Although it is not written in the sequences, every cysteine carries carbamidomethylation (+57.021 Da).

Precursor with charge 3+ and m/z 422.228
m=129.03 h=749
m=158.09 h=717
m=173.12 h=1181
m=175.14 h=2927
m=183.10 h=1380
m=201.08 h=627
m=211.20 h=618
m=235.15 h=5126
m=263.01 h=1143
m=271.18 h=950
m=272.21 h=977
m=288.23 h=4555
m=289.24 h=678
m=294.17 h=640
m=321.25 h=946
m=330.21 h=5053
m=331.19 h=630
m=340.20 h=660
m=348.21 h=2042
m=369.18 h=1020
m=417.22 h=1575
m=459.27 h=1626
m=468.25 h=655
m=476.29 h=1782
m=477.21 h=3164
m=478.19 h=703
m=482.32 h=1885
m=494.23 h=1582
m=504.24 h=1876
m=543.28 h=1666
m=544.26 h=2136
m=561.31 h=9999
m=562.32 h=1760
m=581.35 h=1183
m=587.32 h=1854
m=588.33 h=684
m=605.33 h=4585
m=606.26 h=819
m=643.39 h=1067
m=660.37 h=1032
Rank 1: HPIEQVGSELR [secure, 99%]
Formula: C54H89N17O18
Share of listed intensity explained: 77%
Bond coverage: 9 of 10
Observed mass: 1263.662 Da
Residues whose order the peaks leave open: H1-P2
Interpreted peaks:
- 175.14: y1
- 288.23: y2
- 417.22: y3
- 504.24: y4
- 561.31: y5
- 660.37: y6
- 235.15: b2
- 348.21: b3
- 477.21: b4
- 605.33: b5
- 158.09: y1-NH3
- 271.18: y2-NH3
- 543.28: y5-H2O
- 544.26: y5-NH3
- 272.21: y5-H2O²⁺
- 643.39: y6-NH3
- 330.21: b3-H2O
- 587.32: b5-H2O
- 294.17: b5-H2O²⁺
- 459.27: y8²⁺ or b4-H2O
- 478.19: b4 isotope
- 562.32: y5 isotope
- 606.26: b5 isotope

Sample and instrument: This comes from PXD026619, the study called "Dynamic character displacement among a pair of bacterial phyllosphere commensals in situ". Organisms in this study: Rhizobium sp. Leaf68 and Sphingomonas sp. Leaf257. Digestion protease: trypsin. Recorded with HCD fragmentation (instrument: Orbitrap Fusion). Low-resolution MS/MS; allow 0.5 m/z on fragment masses.